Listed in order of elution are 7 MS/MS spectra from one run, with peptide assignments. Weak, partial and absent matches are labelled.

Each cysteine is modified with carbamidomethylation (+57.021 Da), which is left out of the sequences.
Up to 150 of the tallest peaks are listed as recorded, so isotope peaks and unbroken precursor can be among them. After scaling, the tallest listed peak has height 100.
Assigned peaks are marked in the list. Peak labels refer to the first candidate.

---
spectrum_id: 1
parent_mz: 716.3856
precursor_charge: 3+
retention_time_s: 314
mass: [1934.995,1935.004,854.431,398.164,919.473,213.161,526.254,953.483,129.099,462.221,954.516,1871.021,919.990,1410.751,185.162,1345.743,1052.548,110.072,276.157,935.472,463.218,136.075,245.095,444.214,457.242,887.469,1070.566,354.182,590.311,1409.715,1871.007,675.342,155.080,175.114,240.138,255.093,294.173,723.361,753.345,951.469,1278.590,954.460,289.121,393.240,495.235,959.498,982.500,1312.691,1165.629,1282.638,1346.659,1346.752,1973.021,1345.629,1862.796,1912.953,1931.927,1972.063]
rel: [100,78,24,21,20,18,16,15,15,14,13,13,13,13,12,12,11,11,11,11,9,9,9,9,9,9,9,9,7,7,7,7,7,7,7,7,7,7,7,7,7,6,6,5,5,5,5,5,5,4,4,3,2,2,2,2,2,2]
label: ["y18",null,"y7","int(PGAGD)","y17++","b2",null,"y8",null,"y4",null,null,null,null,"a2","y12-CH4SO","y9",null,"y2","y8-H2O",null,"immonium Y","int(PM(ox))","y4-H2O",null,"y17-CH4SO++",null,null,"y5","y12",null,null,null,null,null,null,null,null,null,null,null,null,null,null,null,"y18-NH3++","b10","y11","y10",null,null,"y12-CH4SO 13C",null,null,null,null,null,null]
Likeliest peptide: VIPGAGDKPM(ox)IVVTYKGEEK
Estimated confidence: near certain, 99%
Next best: nothing close

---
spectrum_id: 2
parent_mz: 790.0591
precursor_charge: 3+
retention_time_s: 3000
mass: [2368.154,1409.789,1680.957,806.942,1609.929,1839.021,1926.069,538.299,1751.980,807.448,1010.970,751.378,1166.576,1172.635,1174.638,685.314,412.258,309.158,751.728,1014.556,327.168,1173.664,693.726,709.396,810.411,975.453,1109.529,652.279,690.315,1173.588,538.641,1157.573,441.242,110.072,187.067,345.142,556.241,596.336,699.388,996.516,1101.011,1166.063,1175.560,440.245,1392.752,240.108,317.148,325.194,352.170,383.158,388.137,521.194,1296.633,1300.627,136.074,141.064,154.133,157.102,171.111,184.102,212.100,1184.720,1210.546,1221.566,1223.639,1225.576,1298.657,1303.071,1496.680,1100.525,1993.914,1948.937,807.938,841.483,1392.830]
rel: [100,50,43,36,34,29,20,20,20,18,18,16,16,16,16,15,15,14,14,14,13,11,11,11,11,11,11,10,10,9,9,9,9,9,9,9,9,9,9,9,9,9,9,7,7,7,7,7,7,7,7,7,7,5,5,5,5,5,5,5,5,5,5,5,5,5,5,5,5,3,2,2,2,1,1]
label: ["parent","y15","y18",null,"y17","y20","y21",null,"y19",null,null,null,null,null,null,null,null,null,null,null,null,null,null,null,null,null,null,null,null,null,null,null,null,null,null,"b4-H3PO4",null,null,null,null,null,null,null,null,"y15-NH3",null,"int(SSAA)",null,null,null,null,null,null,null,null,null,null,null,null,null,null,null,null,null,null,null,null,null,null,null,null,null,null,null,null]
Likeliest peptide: S(ph)SSTSSAASLPGAVAGVGGISNVRR
Estimated confidence: long shot, 35%
Next best: SS(ph)STSSAASLPGAVAGVGGISNVRR [long shot, 15%]; SSS(ph)TSSAASLPGAVAGVGGISNVRR [long shot, 15%]; SSSTS(ph)SAASLPGAVAGVGGISNVRR [long shot, 10%]; anything else [long shot, 25%]
The doubt is over which residue is modified.

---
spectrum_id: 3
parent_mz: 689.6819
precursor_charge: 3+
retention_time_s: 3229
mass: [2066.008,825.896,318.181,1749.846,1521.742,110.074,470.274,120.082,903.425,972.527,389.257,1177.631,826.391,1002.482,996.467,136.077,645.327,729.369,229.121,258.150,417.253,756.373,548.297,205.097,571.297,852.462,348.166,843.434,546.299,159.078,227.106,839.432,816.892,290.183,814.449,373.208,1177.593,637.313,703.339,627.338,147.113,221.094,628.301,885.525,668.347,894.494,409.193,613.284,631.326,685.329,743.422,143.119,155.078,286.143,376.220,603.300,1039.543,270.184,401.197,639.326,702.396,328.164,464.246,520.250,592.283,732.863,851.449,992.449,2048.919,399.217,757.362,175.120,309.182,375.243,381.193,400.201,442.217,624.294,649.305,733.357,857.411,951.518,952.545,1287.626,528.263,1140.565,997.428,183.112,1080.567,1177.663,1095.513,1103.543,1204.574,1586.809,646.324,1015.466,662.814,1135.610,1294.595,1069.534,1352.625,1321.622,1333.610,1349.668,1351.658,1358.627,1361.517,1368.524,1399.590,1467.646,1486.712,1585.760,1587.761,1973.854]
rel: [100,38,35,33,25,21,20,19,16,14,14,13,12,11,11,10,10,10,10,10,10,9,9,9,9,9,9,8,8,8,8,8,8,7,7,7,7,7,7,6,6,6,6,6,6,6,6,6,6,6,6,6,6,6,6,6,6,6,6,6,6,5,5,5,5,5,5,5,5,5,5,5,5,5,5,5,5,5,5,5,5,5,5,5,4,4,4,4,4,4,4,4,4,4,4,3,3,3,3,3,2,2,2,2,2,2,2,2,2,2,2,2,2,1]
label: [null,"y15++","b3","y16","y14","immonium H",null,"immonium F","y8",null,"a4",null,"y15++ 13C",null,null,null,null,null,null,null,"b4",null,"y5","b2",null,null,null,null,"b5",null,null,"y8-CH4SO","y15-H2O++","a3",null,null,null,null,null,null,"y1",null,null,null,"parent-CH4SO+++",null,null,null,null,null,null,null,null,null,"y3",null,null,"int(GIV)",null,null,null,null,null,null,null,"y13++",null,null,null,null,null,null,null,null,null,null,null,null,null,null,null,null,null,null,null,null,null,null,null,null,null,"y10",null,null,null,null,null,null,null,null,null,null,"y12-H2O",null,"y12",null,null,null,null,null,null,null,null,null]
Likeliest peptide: FGIVEGLM(ox)TTVHAM(ox)TATQK
Estimated confidence: near certain, 99%
Next best: nothing close

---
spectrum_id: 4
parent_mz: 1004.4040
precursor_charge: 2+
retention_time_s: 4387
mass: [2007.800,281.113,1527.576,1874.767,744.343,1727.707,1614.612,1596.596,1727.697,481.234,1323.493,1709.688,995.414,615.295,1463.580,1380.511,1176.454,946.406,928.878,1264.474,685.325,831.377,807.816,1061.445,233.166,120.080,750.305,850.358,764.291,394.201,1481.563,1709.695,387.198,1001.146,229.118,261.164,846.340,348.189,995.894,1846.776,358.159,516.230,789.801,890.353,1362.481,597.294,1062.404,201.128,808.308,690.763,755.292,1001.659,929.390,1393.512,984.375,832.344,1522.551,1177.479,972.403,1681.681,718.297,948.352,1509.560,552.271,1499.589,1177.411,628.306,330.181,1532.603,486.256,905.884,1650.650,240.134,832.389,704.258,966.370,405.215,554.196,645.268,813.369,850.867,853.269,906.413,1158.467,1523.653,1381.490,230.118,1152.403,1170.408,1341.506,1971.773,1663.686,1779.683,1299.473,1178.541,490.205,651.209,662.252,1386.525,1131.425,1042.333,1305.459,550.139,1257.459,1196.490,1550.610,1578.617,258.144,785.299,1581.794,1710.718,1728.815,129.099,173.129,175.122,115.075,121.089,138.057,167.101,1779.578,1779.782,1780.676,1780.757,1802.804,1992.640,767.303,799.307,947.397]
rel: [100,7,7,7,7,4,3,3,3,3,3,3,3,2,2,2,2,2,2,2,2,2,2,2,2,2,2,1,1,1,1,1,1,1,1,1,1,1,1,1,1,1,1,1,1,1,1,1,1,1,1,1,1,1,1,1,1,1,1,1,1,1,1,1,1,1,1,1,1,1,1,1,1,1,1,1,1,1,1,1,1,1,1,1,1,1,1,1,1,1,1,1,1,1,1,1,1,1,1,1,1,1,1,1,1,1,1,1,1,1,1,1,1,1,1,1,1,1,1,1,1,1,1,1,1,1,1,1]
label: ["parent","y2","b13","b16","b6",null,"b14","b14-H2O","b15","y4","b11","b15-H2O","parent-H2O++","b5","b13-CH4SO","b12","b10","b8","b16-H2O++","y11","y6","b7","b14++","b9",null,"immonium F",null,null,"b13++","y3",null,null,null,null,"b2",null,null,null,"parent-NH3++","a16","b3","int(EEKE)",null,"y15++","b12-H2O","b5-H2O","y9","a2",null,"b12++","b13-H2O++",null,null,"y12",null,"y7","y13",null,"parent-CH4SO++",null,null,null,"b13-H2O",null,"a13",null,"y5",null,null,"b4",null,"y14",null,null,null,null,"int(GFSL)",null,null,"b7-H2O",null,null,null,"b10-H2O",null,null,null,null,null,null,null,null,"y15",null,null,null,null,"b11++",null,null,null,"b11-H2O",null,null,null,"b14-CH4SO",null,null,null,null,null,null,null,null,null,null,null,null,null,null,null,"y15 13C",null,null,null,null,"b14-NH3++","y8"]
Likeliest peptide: VEEKEESDDDM(ox)GFSLFD
Estimated confidence: near certain, 99%
Next best: nothing close

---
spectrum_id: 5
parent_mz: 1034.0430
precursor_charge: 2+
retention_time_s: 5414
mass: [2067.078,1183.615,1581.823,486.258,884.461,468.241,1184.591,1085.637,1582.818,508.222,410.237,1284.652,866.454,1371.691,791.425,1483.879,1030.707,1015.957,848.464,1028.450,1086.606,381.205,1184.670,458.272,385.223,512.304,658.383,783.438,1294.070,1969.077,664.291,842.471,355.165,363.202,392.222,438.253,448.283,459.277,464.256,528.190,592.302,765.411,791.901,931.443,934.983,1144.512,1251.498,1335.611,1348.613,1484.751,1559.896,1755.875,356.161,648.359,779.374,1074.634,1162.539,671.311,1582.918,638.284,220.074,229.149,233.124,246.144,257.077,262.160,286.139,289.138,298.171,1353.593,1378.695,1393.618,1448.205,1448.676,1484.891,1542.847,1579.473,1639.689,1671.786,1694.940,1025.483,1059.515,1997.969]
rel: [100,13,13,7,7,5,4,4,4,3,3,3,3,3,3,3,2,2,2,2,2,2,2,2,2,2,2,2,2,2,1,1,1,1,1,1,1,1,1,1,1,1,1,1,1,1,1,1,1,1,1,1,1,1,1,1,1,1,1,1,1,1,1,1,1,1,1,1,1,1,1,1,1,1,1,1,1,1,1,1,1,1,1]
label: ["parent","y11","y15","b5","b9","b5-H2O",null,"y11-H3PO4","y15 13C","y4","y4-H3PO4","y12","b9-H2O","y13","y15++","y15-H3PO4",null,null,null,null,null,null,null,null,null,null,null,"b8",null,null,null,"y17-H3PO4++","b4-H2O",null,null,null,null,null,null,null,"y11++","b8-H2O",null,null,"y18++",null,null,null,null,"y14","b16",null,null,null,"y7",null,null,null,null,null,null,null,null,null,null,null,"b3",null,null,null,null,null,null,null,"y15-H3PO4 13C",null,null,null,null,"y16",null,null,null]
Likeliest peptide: TPSSLPLSTPPPIASIPS(ph)PK
Estimated confidence: very likely, 90%
Next best: nothing close

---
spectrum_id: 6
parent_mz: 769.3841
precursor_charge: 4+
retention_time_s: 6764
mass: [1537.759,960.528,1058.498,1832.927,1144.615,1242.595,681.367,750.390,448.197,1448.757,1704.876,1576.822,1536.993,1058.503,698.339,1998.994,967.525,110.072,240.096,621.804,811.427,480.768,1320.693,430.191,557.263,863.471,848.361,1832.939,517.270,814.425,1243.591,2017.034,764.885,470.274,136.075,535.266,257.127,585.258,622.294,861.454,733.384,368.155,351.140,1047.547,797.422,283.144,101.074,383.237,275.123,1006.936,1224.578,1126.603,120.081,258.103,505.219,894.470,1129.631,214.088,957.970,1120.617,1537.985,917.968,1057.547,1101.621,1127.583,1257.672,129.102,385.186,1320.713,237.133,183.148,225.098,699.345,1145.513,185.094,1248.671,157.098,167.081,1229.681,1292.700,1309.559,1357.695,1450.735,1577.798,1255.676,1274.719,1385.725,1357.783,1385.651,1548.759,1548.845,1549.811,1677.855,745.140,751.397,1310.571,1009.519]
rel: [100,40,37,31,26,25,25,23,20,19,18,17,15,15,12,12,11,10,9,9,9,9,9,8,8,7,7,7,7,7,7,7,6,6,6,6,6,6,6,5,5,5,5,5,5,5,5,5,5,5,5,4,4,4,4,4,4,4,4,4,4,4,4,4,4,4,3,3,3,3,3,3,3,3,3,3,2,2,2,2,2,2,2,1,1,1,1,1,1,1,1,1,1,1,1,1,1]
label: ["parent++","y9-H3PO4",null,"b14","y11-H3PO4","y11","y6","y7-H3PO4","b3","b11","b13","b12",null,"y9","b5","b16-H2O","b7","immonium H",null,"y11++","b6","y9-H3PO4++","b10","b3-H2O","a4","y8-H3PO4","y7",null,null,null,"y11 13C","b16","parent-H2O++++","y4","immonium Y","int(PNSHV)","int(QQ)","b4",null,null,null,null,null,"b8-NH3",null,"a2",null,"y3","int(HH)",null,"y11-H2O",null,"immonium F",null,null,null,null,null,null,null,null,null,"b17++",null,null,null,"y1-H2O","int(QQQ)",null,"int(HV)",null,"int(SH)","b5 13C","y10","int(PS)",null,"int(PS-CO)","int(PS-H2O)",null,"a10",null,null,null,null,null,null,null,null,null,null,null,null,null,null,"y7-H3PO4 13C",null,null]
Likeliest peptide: YFHHLLRPQQQQQQPSPLS(ph)PNSHVK
Estimated confidence: near certain, 99%
Next best: nothing close

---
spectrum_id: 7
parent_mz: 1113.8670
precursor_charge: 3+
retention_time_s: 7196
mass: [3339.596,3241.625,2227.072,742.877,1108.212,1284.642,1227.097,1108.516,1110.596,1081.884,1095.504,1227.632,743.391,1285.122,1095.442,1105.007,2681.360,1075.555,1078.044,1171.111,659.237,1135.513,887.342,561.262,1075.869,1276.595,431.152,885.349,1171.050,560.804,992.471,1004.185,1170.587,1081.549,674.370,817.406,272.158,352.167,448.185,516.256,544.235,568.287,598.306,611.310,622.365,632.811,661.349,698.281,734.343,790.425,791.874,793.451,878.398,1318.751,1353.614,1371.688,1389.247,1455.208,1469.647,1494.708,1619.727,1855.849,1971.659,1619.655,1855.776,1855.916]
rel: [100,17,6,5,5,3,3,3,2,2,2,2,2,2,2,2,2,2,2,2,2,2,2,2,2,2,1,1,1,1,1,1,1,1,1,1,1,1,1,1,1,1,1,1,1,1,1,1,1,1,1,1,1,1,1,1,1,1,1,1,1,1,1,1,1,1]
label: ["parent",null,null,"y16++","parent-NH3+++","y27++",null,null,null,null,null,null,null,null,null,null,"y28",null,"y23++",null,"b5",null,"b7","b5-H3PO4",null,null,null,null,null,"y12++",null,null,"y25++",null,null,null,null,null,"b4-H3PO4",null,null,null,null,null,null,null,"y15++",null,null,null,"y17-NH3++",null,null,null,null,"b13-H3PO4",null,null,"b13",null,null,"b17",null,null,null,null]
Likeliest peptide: S(ph)YTNLLDLANGNLSALDYGGSGGGGGGRPPRPR
Estimated confidence: long shot, 30%
Next best: SYT(ph)NLLDLANGNLSALDYGGSGGGGGGRPPRPR [long shot, 20%]; SY(ph)TNLLDLANGNLSALDYGGSGGGGGGRPPRPR [long shot, 5%]; anything else [toss-up, 45%]
The doubt is over which residue is modified.

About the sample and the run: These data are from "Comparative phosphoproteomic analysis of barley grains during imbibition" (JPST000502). Experimental condition: organism: Hordeum vulgare; strain: Golden Promise; material: embryo; extract: phosphopeptide enrichment (HAMMOC, titania). Digestion: trypsin. Instrument used: TripleTOF 5600.